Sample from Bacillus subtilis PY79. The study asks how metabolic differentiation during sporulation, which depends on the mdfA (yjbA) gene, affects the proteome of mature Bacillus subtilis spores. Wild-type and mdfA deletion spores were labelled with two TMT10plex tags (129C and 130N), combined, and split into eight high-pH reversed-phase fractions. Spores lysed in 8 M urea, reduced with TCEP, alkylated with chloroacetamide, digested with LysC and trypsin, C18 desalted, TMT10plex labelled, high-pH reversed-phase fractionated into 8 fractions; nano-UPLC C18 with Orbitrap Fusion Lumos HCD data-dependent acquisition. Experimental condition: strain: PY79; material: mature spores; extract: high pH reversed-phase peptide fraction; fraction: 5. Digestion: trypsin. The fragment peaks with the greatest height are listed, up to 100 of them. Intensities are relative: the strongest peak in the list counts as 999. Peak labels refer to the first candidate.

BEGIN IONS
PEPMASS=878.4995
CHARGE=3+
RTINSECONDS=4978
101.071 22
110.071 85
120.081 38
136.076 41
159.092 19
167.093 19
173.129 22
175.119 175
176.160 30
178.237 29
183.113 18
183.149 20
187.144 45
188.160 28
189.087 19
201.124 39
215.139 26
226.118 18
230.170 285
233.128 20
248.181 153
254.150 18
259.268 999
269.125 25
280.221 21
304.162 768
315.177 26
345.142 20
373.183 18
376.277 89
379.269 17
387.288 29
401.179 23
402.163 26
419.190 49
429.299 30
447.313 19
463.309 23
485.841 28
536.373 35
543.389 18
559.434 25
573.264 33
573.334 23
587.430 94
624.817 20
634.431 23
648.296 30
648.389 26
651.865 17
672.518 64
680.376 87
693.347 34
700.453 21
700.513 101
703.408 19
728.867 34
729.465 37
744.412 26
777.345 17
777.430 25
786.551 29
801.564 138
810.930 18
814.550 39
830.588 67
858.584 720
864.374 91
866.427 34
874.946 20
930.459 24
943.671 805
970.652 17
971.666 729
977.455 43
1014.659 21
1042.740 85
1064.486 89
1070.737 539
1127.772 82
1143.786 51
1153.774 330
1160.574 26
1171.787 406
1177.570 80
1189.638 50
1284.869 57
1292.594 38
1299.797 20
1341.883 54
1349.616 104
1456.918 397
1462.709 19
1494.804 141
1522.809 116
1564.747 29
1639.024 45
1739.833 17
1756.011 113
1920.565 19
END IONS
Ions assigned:
175.119: y1 +R
304.162: y2 +E
419.190: y3 +N(deam)
648.296: y5 +QT
777.345: y6 +E
864.374: y7 +S
977.455: y8 +L
1064.486: y9 +S
1177.570: y10 +L
1292.594: y11 +D
1349.616: y12 +G
1462.709: y13 +L
587.430: b1 +(tmt)-K(tmt)
700.513: b2 +L
801.564: b3 +T
858.584: b4 +G
971.666: b5 +I
1070.737: b6 +V
1171.787: b7 +T
1284.869: b8 +L
1341.883: b9 +G
1456.918: b10 +D
401.179: y3-H2O
402.163: y3-NH3
1153.774: b7-H2O
634.431: b8-NH3++
1639.024: b12-H2O
559.434: a1
672.518: a2
830.588: a4
943.671: a5
1042.740: a6
1143.786: a7
173.129: internal VT-CO
183.113: internal VT-H2O
187.144: internal LT-CO
201.124: internal VT
215.139: internal LT
345.142: internal SEQ
101.071: immonium Q
230.170: intact tag
Assignment: (tmt)-K(tmt)LTGIVTLGDLSLSEQTN(deam)ER
Conf.: 99%
Elemental formula: C108[13C]8H199N27[15N]2O39; Monoisotopic mass: 2632.4689 Da; Error: +2.9 ppm; Order not fixed by the main ion series: Q16-T17